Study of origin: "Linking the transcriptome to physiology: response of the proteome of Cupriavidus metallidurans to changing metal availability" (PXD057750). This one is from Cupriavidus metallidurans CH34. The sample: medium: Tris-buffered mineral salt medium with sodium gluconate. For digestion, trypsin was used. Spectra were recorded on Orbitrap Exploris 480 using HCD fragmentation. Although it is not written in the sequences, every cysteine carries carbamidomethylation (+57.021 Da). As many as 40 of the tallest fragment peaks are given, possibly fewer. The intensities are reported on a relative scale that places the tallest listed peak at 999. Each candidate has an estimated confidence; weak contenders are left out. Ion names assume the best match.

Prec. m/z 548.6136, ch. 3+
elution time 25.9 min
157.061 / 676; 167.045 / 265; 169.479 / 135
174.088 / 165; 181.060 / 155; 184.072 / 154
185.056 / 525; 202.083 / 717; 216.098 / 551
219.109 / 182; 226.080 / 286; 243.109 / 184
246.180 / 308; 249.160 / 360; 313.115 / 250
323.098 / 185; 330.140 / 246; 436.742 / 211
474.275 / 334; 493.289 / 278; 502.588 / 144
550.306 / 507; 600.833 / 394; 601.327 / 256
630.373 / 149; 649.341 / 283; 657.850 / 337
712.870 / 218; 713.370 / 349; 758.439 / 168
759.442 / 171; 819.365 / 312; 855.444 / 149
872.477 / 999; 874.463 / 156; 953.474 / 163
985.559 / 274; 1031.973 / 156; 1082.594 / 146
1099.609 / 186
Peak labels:
| m/z | ion |
|---|---|
| 246.180 | y2+ |
| 474.275 | y4+ |
| 630.373 | y5+ |
| 758.439 | y6+ |
| 872.477 | y7+ |
| 436.742 | y7++ |
| 985.559 | y8+ |
| 493.289 | y8++ |
| 1099.609 | y9+ |
| 550.306 | y9++ |
| 600.833 | y10++ |
| 657.850 | y11++ |
| 202.083 | b2+ |
| 330.140 | b3+ |
| 855.444 | y7-NH3+ |
| 1082.594 | y9-NH3+ |
| 649.341 | y11-NH3++ |
| 712.870 | y12-H2O++ |
| 713.370 | y12-NH3++ |
| 184.072 | b2-H2O+ |
| 185.056 | b2-NH3+ |
| 313.115 | b3-NH3+ |
| 174.088 | a2+ |
| 216.098 | int(NT) |
| 243.109 | int(NQ) |
Best candidate: SNQNTNINQRPMVK
ID confidence: high
Runners-up: nothing close
Monoisotopic mass: 1642.8209 Da; Error: -1.2 ppm; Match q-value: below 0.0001; Source protein: DNA-directed RNA polymerase subunit beta (rpoB, Q1LI20); Residues: 765-778; Measured neutral mass: 1642.819 Da